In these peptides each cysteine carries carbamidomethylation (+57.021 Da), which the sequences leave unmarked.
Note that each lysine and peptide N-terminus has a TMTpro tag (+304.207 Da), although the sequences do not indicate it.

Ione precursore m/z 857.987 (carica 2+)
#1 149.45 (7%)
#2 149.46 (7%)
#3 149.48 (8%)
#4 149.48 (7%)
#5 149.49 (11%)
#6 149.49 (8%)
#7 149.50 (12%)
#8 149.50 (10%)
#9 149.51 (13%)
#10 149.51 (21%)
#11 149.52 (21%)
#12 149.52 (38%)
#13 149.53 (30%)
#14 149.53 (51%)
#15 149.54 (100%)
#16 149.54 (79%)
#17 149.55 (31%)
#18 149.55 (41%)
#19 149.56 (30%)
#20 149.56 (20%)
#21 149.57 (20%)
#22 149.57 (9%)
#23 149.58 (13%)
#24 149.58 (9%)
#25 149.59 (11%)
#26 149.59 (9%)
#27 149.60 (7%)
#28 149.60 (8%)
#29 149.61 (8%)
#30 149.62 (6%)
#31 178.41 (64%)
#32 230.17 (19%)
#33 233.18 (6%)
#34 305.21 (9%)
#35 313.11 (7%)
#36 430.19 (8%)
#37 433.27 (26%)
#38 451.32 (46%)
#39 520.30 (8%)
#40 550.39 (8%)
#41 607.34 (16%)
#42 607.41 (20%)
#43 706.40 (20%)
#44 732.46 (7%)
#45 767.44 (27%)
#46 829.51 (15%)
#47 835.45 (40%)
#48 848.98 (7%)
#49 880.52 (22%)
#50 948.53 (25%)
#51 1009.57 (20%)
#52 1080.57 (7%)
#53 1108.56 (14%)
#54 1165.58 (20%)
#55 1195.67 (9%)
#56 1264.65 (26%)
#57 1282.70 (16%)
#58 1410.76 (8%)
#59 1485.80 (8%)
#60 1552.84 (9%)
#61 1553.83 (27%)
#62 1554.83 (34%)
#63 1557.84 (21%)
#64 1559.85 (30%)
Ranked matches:
1. QSSVELCGVK	99%
Modifications: only the fixed ones; Calculated mass: 1713.9581 Da; Protein: Probable ATP-dependent RNA helicase DDX59 (DDX59, Q5T1V6); Residues: 339-348; Species: Homo sapiens; Stretches of unproven order: none
Peaks accounted for:
451.32 → y1+
835.45 → b5+
767.44 → y4+
433.27 → b1+
1264.65 → b9+
948.53 → b6+
880.52 → y5+
1009.57 → y6+
607.41 → y3+
706.40 → b4+
1165.58 → b8+
1282.70 → y9+
607.34 → b3+
1108.56 → b7+
1195.67 → y8+
305.21 → cleaved tag
520.30 → b2+
550.39 → y2+
848.98 → precursor-H2O++
1080.57 → a7+

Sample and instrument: Sample from Homo sapiens. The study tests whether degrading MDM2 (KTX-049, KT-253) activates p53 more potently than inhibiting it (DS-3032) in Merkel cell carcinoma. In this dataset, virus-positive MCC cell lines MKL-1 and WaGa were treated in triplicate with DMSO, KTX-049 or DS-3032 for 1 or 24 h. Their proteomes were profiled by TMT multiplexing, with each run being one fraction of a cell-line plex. Enzyme used for proteolysis: trypsin. These are HCD spectra acquired on Orbitrap Fusion Lumos.